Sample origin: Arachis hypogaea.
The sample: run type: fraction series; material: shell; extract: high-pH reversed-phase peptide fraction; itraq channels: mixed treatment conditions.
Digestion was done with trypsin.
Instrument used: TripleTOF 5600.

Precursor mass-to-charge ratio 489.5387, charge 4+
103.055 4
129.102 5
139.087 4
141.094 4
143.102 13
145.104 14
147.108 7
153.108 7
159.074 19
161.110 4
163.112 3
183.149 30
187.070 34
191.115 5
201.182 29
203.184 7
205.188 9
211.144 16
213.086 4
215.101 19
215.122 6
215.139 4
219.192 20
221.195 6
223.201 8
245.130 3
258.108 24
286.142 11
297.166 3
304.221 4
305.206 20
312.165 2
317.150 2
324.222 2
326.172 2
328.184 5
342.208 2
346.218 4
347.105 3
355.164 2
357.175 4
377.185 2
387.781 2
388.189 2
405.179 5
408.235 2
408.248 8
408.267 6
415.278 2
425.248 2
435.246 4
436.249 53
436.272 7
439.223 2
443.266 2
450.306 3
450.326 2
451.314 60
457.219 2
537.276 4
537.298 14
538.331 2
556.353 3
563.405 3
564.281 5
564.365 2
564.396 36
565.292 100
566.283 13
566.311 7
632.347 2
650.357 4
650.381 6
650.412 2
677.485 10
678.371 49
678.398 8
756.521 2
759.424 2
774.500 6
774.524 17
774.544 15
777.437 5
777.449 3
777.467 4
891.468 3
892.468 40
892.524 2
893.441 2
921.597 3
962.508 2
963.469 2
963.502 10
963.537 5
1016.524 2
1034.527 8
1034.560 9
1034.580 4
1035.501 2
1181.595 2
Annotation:
ion	m/z
DA-CO internal	159.07
PL-CO internal	183.15
DA internal	187.07
PL internal	211.14
VD internal	215.10
FP internal	245.13
DAA internal	258.11
VDA internal	286.14
intact tag	305.21
PLL internal	324.22
LVD internal	328.18
VDAA internal	357.18
DAAF internal	405.18
a1	408.25
b1	436.25
y1	451.31
ELVD internal	457.22
a2	537.30
y2	564.40
b2	565.29
a3	650.38
y3	677.49
b3	678.37
y4-H2O	756.52
b4-H2O	759.42
y4	774.54
b4	777.45
b5	892.47
y5	921.60
b6	963.50
b7-H2O	1016.52
b7	1034.56
b8	1181.60
Peptide matches:
1. [iTRAQ8plex]-MELVDAAFPLLK[iTRAQ8plex] [99%]
Mods: an iTRAQ 8-plex tag on the N-terminus and an iTRAQ 8-plex tag on K12
Elemental formula: C77[13C]14H151N19[15N]2O23S
Explained intensity: 64%
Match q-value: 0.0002
Precursor neutral mass: 1954.126 Da
Order not shown by the fragments: none